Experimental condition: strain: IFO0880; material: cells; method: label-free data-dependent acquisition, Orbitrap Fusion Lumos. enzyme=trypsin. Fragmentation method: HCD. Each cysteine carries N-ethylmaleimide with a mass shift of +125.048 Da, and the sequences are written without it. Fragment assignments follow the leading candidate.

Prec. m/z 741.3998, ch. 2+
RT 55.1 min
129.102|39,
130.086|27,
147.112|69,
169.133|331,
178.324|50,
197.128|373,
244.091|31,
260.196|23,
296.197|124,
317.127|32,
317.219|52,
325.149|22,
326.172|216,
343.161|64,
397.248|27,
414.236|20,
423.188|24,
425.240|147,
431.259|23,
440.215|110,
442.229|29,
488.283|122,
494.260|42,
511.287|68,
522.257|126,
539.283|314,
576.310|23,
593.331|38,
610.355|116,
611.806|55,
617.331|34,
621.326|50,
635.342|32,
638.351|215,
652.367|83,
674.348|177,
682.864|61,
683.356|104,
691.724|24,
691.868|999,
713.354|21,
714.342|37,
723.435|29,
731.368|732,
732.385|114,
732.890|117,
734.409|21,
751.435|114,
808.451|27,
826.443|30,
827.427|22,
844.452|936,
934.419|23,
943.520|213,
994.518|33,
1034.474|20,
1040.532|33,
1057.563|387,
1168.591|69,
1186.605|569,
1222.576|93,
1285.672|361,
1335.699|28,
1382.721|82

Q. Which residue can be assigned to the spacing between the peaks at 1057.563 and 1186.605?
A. Measured gap 129.042 versus residue mass 129.043: a match to glutamate (E).

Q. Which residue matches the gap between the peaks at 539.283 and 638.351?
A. Delta = 99.068; match: valine (V) (residue mass 99.068).

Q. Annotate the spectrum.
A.
mz,ion
147.112,y(1)+ +K
260.196,y(2)+ +L
317.219,y(3)+ +G
431.259,y(4)+ +N
488.283,y(5)+ +G
617.331,y(6)+ +E
674.348,y(7)+ +G
731.368,y(8)+ +G
844.452,y(9)+ +L
943.520,y(10)+ +V
1057.563,y(11)+ +N
1186.605,y(12)+ +E
1285.672,y(13)+ +V
1382.721,y(14)+ +P
691.868,y(14)++
197.128,b(2)+ +VP
296.197,b(3)+ +V
425.240,b(4)+ +E
539.283,b(5)+ +N
638.351,b(6)+ +V
751.435,b(7)+ +L
808.451,b(8)+ +G
994.518,b(10)+ +GE
1335.699,b(14)+
129.102,y(1)-H2O+
130.086,y(1)-NH3+
414.236,y(4)-NH3+
713.354,y(8)-H2O+
714.342,y(8)-NH3+
826.443,y(9)-H2O+
827.427,y(9)-NH3+
1040.532,y(11)-NH3+
1168.591,y(12)-H2O+
682.864,y(14)-H2O++
683.356,y(14)-NH3++
522.257,b(5)-NH3+
621.326,b(6)-NH3+
734.409,b(7)-NH3+
169.133,a(2)+
511.287,a(5)+
610.355,a(6)+
723.435,a(7)+
732.890,prec-NH3++
244.091,int. EN
325.149,int. VEN-H2O
326.172,int. PVE
343.161,int. VEN
440.215,int. PVEN
442.229,int. VENV
652.367,int. PVENVL

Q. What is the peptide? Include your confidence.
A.
1. VPVENVLGGEGNGLK, probability 99%

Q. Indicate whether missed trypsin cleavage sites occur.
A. Missed sites: 0.

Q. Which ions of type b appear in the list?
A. b2, b3, b4, b5, b6, b7, b8, b10 and b14.